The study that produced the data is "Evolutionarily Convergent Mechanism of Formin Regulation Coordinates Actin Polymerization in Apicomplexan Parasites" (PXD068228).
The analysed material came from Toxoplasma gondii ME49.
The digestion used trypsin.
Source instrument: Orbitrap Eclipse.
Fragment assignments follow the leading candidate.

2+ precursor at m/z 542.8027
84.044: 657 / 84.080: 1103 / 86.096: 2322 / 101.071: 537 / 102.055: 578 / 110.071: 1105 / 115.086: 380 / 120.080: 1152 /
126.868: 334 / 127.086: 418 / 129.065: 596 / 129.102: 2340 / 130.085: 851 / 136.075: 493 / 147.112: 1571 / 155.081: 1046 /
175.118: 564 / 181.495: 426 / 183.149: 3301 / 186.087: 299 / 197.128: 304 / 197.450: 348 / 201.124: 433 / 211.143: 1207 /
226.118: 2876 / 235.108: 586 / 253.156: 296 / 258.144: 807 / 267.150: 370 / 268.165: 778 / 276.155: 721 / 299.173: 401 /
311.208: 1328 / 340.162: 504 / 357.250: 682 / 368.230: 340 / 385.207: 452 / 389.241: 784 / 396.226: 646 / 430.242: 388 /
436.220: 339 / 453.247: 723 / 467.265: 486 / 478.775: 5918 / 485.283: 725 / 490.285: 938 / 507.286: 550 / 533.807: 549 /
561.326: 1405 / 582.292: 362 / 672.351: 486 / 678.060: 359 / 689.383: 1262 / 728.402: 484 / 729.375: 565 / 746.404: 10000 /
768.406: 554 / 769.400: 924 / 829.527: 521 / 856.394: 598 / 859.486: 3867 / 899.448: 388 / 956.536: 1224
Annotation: {"y1": 147.11, "y2": 276.16, "y3": 389.24, "y4": 490.29, "y5": 561.33, "y6": 689.38, "y7": 746.40, "y8": 859.49, "y8^2": 430.24, "y9": 956.54, "y9^2": 478.78, "y10^2": 507.29, "b2": 129.07, "b3": 226.12, "b5": 396.23, "y1-H2O": 129.10, "y1-NH3": 130.09, "y2-H2O": 258.14, "y6-NH3": 672.35, "y7-H2O": 728.40, "y7-NH3": 729.38, "a2": 101.07, "a5": 368.23, "prec-H2O^2": 533.81, "int(GP-CO)": 127.09, "int(GP)": 155.08, "int(PL-CO)": 183.15, "int(GQ)": 186.09, "int(PL)": 211.14, "int(GPL)": 268.17, "int(LGQ)": 299.17, "int(PLGQA)": 467.27, "imm. E-H2O": 84.04, "imm. K-NH3": 84.08, "imm. L/I": 86.10, "imm. E": 102.06}
Proposed sequence: AGPLGQATIEK
Estimated confidence: 0.99
Alternatives: none in contention
Chemical formula: C47H81N13O16; Theoretical neutral mass: 1083.5924 Da; Precursor error: -1.5 ppm; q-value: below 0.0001; Protein match: Uncharacterized protein (TGME49_236560, S8EWA6); Taxon: Toxoplasma gondii; Residues whose order the peaks leave open: none